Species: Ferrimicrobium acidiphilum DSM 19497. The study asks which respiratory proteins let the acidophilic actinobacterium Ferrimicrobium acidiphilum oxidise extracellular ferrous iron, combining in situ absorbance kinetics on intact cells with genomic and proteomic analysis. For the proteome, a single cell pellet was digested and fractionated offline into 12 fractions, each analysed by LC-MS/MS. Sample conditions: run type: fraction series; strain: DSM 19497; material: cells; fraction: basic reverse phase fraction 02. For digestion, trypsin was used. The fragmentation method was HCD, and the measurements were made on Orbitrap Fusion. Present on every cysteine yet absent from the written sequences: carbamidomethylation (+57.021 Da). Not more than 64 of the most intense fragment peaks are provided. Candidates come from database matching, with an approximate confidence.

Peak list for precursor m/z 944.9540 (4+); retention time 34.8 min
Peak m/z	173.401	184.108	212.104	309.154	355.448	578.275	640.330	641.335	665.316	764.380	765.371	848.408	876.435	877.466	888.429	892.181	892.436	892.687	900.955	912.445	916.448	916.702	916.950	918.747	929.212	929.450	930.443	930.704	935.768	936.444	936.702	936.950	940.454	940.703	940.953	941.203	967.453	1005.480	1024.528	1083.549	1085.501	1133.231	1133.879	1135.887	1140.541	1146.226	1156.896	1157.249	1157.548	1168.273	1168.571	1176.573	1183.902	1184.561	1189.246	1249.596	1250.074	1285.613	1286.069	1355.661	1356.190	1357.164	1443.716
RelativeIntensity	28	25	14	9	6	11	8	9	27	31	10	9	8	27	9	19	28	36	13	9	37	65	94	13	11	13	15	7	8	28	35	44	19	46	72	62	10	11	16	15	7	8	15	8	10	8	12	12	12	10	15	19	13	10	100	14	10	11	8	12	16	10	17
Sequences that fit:
* NPPAGSYHLGTIAM[+15.9949]ANTGKPHSN[+0.9840]GSQFFIVSGTSGEK, 75%
Observed mass: 3775.787 Da
Annotated peaks:
1189.246	y35³⁺
916.950	y36⁴⁺+2i
940.953	b19-NH3²⁺
916.702	y36⁴⁺+i
940.703	precursor-NH3⁴⁺
916.448	y36⁴⁺
892.687	y35⁴⁺+2i
764.380	y8
892.436	y35⁴⁺+i
877.466	y9
665.316	y7
184.108	a2
892.181	y35⁴⁺
940.454	y18²⁺
1443.716	y14
1024.528	y10
1249.596	y24²⁺
212.104	b2
1156.896	y34³⁺
578.275	y6
1140.541	y22²⁺
967.453	b28³⁺
848.408	b17-NH3²⁺
641.335	y12-H2O²⁺
309.154	b3
1133.231	y33³⁺
640.330	b13²⁺